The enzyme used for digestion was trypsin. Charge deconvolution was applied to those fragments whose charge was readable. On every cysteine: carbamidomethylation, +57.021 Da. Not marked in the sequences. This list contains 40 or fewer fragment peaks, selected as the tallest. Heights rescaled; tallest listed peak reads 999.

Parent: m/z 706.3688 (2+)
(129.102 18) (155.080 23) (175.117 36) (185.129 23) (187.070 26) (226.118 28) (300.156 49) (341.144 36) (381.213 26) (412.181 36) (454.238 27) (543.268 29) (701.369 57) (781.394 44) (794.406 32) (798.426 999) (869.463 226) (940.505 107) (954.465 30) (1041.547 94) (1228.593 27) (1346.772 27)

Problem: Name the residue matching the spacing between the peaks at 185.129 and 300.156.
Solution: A gap of 115.027 fits aspartate (D), residue mass 115.027.

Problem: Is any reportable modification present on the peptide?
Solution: Nope.

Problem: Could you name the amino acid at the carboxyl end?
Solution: Arginine [R].

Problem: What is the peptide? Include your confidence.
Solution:
* LADATAAPPPNAFR	almost certain

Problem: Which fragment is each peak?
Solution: 798.426 (y7), 869.463 (y8), 940.505 (y9), 1041.547 (y10), 701.369 (y6), 300.156 (b3), 781.394 (y7-17), 175.117 (y1), 543.268 (b6), 454.238 (b5-18), 187.070 (internal AD), 185.129 (b2)